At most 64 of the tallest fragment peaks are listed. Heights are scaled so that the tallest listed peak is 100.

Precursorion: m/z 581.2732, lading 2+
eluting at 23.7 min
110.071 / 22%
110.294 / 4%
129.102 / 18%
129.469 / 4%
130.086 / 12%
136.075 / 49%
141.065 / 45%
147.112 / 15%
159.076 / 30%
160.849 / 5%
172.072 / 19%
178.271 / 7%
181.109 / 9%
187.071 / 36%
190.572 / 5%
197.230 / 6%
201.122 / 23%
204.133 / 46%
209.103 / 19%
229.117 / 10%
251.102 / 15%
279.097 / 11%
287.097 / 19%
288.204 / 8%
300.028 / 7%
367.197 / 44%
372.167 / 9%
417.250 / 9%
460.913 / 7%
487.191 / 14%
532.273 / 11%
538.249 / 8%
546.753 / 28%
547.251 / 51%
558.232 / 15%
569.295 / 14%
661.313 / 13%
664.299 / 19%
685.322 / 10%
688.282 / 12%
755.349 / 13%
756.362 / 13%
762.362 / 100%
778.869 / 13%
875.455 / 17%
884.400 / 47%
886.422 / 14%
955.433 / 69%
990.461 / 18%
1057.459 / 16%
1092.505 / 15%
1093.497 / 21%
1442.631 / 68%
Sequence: NGDITEDELR
Conf.: 99%
Competing matches: none
Modifications: none; Molecular formula: C46H76N14O21; Theoretical neutral mass: 1160.5309 Da; Mass error: +0.8 ppm; Explained intensity: 19%; Bonds covered: 7 of 9; Order not fixed by the main ion series: N1-G2, L9-R10
Assignments: y2 = 288.204, y3 = 417.250, y4 = 532.273, y5 = 661.313, y6 = 762.362, y7 = 875.455, y8 = 990.461, b2 = 172.072, b3 = 287.097
Apparently also in the isolation window: ADIDYAHAEADTTYGK/3 at m/z 580.93, with y1 = 147.112, b2 = 187.071, y2 = 204.133, y3 = 367.197, y5 = 569.295, y8 = 884.400, y9 = 955.433, b10 = 1057.459

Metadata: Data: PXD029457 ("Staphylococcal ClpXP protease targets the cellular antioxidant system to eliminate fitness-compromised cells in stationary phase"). The sample originates from Staphylococcus aureus. Digestion protease: trypsin. Tandem mass spectra were obtained on Orbitrap Fusion Lumos.